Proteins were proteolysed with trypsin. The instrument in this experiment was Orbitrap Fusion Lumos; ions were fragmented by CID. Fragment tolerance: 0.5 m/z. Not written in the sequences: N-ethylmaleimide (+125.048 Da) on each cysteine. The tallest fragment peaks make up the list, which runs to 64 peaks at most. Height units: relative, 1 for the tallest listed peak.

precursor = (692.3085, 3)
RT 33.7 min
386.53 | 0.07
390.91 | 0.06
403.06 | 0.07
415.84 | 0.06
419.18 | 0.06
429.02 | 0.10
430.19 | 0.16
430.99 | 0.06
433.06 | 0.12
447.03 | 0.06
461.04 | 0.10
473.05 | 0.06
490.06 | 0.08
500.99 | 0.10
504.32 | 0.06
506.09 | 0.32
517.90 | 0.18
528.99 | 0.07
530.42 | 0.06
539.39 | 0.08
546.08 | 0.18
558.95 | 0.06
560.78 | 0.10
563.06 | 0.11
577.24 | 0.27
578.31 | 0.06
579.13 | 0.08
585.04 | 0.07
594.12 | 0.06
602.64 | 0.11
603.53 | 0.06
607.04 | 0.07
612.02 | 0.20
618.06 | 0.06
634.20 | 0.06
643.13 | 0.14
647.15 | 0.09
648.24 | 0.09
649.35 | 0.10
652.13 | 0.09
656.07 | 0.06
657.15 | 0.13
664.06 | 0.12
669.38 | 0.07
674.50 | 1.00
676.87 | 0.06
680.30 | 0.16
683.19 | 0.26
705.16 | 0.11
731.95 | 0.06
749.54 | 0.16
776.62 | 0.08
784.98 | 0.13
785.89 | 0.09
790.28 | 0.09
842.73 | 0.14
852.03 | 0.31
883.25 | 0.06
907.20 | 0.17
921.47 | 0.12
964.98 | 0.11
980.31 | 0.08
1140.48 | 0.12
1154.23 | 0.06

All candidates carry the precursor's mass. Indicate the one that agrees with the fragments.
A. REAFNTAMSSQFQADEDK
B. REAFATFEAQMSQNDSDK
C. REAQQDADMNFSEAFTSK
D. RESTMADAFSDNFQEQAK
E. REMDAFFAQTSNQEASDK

Option A. Matches (b and y ions) = 20 for A, 6 for B, 4 for C, 7 for D and 6 for E.

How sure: near certain
Annotation: 461.04 = b8++, 504.32 = b4+, 506.09 = y4+, 539.39 = b10-H2O++, 577.24 = y5+, 578.31 = y5+ isotope, 618.06 = b5+, 643.13 = y11++, 705.16 = y6+, 790.28 = b7+, 842.73 = b15++, 852.03 = y7+, 907.20 = b16++, 921.47 = b8+, 964.98 = b17++, 980.31 = y8+